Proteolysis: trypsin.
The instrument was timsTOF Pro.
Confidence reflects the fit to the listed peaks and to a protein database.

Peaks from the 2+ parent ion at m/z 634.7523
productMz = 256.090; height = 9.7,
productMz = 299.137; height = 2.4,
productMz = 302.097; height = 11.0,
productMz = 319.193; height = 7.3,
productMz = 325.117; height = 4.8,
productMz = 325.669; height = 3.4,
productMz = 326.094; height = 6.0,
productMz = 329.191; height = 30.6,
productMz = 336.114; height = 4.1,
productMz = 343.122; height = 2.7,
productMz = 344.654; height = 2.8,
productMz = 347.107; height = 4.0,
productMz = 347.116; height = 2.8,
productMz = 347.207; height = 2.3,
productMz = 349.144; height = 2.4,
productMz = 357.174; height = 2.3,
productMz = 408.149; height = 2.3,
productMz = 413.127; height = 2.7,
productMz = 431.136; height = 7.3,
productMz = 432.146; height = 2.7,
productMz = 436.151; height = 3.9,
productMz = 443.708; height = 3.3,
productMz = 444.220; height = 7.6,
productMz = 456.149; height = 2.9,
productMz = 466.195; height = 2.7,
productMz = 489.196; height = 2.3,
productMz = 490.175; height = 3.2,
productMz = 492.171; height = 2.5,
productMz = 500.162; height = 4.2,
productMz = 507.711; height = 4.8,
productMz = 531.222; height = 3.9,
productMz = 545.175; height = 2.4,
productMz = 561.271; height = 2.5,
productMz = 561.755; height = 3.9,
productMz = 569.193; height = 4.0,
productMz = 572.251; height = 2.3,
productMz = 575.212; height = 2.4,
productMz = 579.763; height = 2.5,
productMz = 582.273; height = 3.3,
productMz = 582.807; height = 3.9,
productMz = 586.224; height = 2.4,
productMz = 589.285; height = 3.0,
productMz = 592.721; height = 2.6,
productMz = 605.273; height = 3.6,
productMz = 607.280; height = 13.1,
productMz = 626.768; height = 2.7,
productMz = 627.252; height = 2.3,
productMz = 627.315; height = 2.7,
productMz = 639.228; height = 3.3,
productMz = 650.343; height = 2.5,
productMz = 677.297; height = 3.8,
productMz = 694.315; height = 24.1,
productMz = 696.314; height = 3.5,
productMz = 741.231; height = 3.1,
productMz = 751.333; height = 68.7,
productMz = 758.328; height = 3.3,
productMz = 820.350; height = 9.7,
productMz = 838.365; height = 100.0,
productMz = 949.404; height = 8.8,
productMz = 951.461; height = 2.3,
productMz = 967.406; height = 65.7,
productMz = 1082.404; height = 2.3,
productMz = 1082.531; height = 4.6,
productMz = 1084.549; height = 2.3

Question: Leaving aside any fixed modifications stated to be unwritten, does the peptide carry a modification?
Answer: No, there is none to report.

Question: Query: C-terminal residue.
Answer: Arginine (R)

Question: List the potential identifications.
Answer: {"DGEESGSYDGPR": 0.99}

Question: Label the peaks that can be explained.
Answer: y3+ (329.191); y4+ (444.220); y5+ (607.280); y6+ (694.315); y7+ (751.333); y8+ (838.365); y9+ (967.406); b3+ (302.097); b4+ (431.136); y8-H2O+ (820.350); y9-H2O+ (949.404); b4-H2O+ (413.127); b5-H2O+ (500.162)

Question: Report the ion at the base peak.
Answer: m/z 838.365, ion y8+, the last 8 residues (SGSYDGPR), charge 1+.

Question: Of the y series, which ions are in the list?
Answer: y3, y4, y5, y6, y7, y8 and y9.

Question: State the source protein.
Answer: Protein disulfide-isomerase (LOC113043347, A0A6P6JDW2, Carassius auratus), residues 98 to 109; it is shared, with other genes numbering 10.